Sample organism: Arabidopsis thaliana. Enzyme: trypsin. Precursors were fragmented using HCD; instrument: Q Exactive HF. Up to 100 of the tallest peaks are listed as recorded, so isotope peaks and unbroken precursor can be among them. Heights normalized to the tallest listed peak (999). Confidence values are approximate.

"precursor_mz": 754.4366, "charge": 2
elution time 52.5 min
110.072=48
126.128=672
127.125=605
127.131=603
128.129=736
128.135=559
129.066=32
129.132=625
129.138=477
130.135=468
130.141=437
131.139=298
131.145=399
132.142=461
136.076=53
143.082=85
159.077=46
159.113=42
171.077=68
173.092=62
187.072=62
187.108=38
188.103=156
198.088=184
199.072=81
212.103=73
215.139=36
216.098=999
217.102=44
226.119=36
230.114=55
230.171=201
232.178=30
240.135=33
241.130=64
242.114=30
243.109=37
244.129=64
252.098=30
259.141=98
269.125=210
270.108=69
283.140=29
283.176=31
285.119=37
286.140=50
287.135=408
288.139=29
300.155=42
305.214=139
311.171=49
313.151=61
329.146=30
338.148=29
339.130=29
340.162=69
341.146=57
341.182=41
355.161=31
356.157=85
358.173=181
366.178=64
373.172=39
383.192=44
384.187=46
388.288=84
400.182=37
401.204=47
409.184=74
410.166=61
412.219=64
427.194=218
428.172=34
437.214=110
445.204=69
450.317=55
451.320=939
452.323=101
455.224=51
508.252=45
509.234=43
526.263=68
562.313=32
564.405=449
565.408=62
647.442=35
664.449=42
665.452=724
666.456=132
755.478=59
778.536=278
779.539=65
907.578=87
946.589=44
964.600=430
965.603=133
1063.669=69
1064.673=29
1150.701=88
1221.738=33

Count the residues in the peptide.
The peptide has 12 residues.

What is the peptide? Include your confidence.
NTAASVGEITLK[+304.2071]
Probability: 99%
Other contenders: none found

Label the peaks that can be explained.
126.128 -> reporter | 127.125 -> reporter | 127.131 -> reporter | 128.129 -> reporter | 128.135 -> reporter | 129.132 -> reporter | 129.138 -> reporter | 130.135 -> reporter | 130.141 -> reporter | 131.139 -> reporter | 131.145 -> reporter | 132.142 -> reporter | 143.082 -> internal AA | 159.077 -> internal AS | 159.113 -> internal SV-28 | 173.092 -> internal TA | 187.072 -> internal GE | 187.108 -> internal SV | 188.103 -> a2 | 198.088 -> b2-18 | 199.072 -> b2-17 | 212.103 -> internal AAS-18 | 215.139 -> internal IT | 216.098 -> b2 | 217.102 -> b2 isotope | 226.119 -> internal TAA-18 | 230.114 -> internal AAS | 244.129 -> internal TAA | 259.141 -> a3 | 269.125 -> b3-18 | 270.108 -> b3-17 | 286.140 -> internal VGE | 287.135 -> b3 | 288.139 -> b3 isotope | 300.155 -> internal GEI | 305.214 -> cleaved tag | 340.162 -> b4-18 | 341.146 -> b4-17 | 358.173 -> b4 | 373.172 -> internal SVGE | 401.204 -> internal GEIT | 427.194 -> b5-18 | 445.204 -> b5 | 451.320 -> y1 | 452.323 -> y1 isotope | 526.263 -> b6-18 | 564.405 -> y2 | 565.408 -> y2 isotope | 647.442 -> y3-18 | 665.452 -> y3 | 666.456 -> y3 isotope | 778.536 -> y4 | 779.539 -> y4 isotope | 907.578 -> y5 | 946.589 -> y6-18 | 964.600 -> y6 | 965.603 -> y6 isotope | 1063.669 -> y7 | 1064.673 -> y7 isotope | 1150.701 -> y8 | 1221.738 -> y9